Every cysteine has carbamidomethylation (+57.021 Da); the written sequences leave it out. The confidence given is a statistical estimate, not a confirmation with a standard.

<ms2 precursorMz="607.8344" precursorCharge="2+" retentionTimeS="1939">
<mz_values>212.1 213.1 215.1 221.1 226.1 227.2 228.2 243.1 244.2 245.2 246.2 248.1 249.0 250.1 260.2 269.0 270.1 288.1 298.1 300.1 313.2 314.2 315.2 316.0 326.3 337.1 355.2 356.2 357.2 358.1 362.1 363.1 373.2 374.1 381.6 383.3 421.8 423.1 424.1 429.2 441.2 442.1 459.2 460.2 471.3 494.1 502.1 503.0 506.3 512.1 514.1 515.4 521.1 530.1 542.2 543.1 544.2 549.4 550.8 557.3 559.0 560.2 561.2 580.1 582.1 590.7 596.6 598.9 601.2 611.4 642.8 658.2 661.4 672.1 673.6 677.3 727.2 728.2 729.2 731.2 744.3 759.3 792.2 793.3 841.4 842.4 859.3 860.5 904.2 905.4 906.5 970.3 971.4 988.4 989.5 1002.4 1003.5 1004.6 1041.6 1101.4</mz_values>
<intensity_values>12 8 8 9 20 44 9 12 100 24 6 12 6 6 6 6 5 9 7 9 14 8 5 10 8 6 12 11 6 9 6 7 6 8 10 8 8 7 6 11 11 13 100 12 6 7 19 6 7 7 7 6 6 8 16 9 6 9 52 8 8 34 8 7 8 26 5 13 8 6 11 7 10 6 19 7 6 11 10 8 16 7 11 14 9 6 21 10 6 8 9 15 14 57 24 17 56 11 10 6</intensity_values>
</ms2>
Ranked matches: {"LIEDALTPNTK": "almost certain"}
Modifications: none
Elemental formula: C53H91N13O19
Theoretical neutral mass: 1213.6554 Da
Precursor error: -1.0 ppm
Share of listed intensity explained: 31%
From protein: Probable N-acetyl-LL-diaminopimelate aminotransferase (dapX, P16524)
Measured neutral mass: 1213.654 Da
Order taken from the database: T10-K11
Identified fragments: 227.2 b2+; 248.1 y2+; 362.1 y3+; 441.2 y4-H2O+; 442.1 y4-NH3+; 459.2 y4+; 460.2 y4+ isotope; 471.3 b4+; 542.2 b5+; 560.2 y5+; 561.2 y5+ isotope; 598.9 precursor-H2O++; 744.3 y7+; 841.4 y8-H2O+; 859.3 y8+; 860.5 y8+ isotope; 988.4 y9+; 989.5 y9+ isotope; 1101.4 y10+

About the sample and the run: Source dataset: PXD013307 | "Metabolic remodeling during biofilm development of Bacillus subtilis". Source organism: Bacillus subtilis subsp. subtilis NCIB 3610 = ATCC 6051 = DSM 10. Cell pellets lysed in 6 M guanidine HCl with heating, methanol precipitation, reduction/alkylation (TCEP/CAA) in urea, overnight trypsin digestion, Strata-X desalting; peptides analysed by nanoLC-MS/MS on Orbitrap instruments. The protease used was trypsin. Peptide fragmentation: HCD. Fragment m/z values are accurate only to about 0.5.